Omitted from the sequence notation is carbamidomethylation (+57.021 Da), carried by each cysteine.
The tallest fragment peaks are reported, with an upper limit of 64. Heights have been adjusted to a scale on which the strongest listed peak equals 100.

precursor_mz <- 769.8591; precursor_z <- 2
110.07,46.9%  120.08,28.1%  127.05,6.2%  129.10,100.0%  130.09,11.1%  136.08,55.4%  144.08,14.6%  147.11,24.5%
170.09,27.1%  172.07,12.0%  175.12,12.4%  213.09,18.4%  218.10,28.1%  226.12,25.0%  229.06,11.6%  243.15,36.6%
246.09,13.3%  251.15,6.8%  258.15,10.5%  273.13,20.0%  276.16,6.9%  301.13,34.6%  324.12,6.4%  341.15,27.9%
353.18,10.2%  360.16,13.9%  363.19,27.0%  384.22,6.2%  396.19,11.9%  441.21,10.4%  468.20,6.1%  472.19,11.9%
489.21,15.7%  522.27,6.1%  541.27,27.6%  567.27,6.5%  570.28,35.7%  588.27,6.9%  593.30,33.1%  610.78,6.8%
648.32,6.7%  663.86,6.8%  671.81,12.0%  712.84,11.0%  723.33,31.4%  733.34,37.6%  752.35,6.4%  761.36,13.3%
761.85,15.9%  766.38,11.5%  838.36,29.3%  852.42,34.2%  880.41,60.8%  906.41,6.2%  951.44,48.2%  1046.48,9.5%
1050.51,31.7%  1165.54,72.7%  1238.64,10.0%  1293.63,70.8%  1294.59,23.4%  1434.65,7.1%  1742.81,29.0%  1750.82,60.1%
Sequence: NMKDVLDSCISEK (high)
Modified residues: only the fixed ones
Chemical formula: C62H107N17O24S2
Error: -5.2 ppm
Protein's organism: Nematostella vectensis
Stretches of unproven order: S8-I10
Marked peaks: y1-H2O at 129.10, y1-NH3 at 130.09, y1 at 147.11, a2 at 218.10, b2-NH3 at 229.06, b2 at 246.09, y2-H2O at 258.15, y2 at 276.16, y3 at 363.19, b4-NH3 at 472.19, b4 at 489.21, y12++ at 712.84, y6 at 723.33, y7 at 838.36, y8 at 951.44, y9 at 1050.51, y10 at 1165.54, y11 at 1293.63

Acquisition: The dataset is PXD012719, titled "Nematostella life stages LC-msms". Material from Nematostella vectensis was analysed. The digesting enzyme was trypsin. Source instrument: Q Exactive. Fragments with a clear isotope pattern were recalculated as singly charged ions.